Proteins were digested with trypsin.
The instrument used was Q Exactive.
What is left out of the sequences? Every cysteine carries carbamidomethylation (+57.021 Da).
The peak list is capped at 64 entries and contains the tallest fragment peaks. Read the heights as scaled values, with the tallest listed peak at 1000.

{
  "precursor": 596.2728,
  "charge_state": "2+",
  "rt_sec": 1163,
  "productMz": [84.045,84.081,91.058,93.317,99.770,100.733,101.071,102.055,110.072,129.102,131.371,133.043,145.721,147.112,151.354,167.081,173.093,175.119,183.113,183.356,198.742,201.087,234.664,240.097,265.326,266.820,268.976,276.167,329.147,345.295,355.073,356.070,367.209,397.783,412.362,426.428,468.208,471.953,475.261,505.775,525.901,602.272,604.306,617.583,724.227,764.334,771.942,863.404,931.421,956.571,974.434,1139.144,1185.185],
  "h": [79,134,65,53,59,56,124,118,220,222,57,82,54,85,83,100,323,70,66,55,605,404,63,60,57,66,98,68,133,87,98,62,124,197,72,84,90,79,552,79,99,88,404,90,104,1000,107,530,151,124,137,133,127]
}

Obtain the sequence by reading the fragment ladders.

A precursor at m/z 596.2728 with charge 2+ means a neutral mass of 1190.531 Da.

y series from the C-terminal end, starting value H2O + H+ (19.018):
y1 175.119: +156.101 = R
y2 276.167: +101.048 = T
y4 475.261: +199.094 = maybe A + Q; order not shown
y5 604.306: +129.045 = E
y6 764.334: +160.028 = C(+57.02)
y7 863.404: +99.070 = V
Last y ion to whole peptide (MH+): 328.13 = a gap (residues unknown)

From the N-terminus, the b series, with one proton (1.007) as its origin:
b2 201.087: +200.080 = maybe A + E; order not shown
b3 329.147: +128.060 = Q

Result: [200.080 Da]QVCE[199.094 Da]TR, incomplete where a mass is shown.

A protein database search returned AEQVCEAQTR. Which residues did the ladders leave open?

- AE: calculated 200.080, observed 200.080
- AQ: calculated 199.096, observed 199.094
Calculated mass 1190.535 Da; observed 1190.531 Da.

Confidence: 99%
Peak annotations:
- y6, 764.33
- y4, 475.26
- y7, 863.40
- b2, 201.09
- y5, 604.31
- a2, 173.09
- y8-17, 974.43
- b3, 329.15
- immonium Q, 101.07
- immonium E, 102.06
- immonium C(cam), 133.04
- immonium E-18, 84.05
- y1, 175.12
- y2, 276.17